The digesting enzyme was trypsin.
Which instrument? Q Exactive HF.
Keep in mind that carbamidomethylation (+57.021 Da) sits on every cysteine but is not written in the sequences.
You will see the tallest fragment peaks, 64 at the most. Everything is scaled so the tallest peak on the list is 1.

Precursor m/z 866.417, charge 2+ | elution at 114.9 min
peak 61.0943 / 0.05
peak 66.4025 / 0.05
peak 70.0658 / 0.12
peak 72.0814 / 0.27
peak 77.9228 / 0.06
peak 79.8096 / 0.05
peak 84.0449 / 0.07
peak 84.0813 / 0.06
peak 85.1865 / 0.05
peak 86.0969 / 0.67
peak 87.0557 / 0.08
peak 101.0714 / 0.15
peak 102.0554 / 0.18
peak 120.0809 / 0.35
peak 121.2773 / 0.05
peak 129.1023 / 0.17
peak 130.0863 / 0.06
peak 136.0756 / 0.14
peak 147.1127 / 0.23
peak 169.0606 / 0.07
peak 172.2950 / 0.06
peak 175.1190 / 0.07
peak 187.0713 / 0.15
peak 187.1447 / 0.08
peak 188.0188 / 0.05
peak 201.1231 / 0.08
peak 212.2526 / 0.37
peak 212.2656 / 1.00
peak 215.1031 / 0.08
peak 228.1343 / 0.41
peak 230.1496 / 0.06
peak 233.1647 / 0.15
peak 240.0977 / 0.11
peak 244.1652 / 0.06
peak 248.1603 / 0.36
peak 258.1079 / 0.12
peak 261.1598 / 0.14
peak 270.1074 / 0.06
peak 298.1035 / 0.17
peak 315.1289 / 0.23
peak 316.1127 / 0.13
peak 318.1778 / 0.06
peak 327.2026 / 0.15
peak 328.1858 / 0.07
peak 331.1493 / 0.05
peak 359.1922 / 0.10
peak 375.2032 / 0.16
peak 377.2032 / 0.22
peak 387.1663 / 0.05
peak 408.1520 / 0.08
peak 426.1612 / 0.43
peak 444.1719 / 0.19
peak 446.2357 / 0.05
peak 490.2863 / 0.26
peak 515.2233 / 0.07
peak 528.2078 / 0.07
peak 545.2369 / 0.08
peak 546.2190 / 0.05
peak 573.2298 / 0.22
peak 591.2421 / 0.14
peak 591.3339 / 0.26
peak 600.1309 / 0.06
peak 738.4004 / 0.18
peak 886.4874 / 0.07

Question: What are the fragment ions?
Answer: y1 147.1127 | y2 248.1603 | y3 377.2032 | y4 490.2863 | y5 591.3339 | y6 738.4004 | b2 187.0713 | b3 316.1127 | b4 444.1719 | b5 591.2421 | y1-H2O 129.1023 | y1-NH3 130.0863 | y2-H2O 230.1496 | y3-H2O 359.1922 | b2-H2O 169.0606 | b3-H2O 298.1035 | b4-H2O 426.1612 | b5-H2O 573.2298 | a1 102.0554 | EQ-H2O internal 240.0977 | EQ internal 258.1079 | GEQ internal 315.1289 | immonium E-H2O 84.0449 | immonium K-NH3 84.0813 | immonium L/I 86.0969 | immonium N 87.0557 | immonium Q 101.0714 | immonium F 120.0809

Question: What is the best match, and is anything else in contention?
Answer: EGEQFANAFFTLETK, almost certain

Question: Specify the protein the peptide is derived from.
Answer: homocitrate synthase (CNAG_00992, J9VTV3), residues 78 to 92.

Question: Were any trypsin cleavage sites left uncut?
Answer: No missed sites.

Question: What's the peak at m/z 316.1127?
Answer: What appears at m/z 316.1127 is b3, namely the first 3 residues (EGE), charge 1+.